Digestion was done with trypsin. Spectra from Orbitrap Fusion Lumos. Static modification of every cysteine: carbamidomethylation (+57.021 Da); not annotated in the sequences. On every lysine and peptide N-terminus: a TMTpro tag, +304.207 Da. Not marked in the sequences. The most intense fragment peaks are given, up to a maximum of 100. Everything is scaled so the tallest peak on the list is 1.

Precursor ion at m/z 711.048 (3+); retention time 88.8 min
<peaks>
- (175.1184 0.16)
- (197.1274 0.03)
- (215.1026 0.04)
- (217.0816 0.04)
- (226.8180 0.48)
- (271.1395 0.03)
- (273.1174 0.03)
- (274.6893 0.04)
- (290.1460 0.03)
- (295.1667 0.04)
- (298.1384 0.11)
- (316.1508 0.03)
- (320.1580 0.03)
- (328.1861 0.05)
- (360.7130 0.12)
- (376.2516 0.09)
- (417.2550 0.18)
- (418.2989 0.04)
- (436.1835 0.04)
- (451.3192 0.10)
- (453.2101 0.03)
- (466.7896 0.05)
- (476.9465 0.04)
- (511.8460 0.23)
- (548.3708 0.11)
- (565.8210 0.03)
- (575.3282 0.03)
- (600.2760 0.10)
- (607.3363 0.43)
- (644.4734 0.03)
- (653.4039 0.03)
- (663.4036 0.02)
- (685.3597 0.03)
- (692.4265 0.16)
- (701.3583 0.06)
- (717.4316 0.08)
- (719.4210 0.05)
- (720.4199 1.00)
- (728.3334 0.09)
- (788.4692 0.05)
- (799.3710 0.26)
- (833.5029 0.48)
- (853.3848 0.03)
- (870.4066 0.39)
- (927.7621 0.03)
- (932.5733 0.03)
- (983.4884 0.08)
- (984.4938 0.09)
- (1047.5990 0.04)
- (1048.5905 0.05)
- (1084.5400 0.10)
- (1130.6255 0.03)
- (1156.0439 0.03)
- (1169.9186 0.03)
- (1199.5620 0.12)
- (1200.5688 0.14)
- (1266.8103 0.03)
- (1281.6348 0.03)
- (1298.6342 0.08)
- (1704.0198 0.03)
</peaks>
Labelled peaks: b5 at 720.4199, b6 at 833.5029, b4 at 607.3363, y7 at 870.4066, y6 at 799.3710, y1 at 175.1184, a5 at 692.4265, y10 isotope at 1200.5688, y10 at 1199.5620, internal VDT-H2O at 298.1384, y4 at 600.2760, y9 at 1084.5400, b1 at 376.2516, y8 isotope at 984.4938, y5 at 728.3334, y11 at 1298.6342, y8 at 983.4884, internal IVD at 328.1861, b8 at 1047.5990, y3-NH3 at 436.1835, internal DT at 217.0816, internal VD at 215.1026, y3 at 453.2101, b9-H2O at 1130.6255, b7 at 932.5733, internal AAQ at 271.1395, y2-NH3 at 273.1174, y2 at 290.1460, internal VDT at 316.1508, y7-NH3 at 853.3848
Candidate sequences:
#1 ASSGLIVDTLAAQFYDR | 99%
Formula: C89[13C]7H152N22[15N]2O30
Backbone bonds with an ion: 14 of 16
Precursor neutral mass: 2130.122 Da
Residues the ladder does not order: S2-G4